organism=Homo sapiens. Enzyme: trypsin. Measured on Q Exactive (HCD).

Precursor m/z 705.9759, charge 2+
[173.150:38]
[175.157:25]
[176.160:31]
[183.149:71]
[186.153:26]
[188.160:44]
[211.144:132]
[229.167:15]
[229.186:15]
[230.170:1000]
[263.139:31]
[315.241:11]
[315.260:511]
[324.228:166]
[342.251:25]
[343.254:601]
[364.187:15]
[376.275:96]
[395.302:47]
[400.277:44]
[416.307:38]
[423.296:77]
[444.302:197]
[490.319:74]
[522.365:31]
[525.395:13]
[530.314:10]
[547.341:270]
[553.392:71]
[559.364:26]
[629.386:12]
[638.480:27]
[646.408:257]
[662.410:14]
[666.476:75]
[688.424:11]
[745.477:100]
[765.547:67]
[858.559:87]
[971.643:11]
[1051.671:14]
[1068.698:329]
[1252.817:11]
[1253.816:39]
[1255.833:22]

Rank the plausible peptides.
[TMT6plex]-IPLLVVGNK[TMT6plex]
Probability correct: 99%

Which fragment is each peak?
376.28 is y1; 490.32 is y2; 547.34 is y3; 646.41 is y4; 745.48 is y5; 858.56 is y6; 971.64 is y7; 1068.70 is y8; 343.25 is b1; 553.39 is b3; 666.48 is b4; 765.55 is b5; 530.31 is y3-NH3; 629.39 is y4-NH3; 1051.67 is y8-NH3; 315.26 is a1; 525.40 is a3; 638.48 is a4; 183.15 is internal PL-CO; 211.14 is internal PL; 324.23 is internal PLL; 423.30 is internal PLLV; 522.37 is internal PLLVV; 230.17 is whole tag

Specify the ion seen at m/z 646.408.
m/z 646.408, ion y4, the last 4 residues (VGNK), charge 1+.

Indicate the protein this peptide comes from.
Ras-related protein Ral-B (RALB, P11234), residues 121 to 129.

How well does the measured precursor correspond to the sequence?
Error in ppm: -0.2 (calculated m/z 705.9761).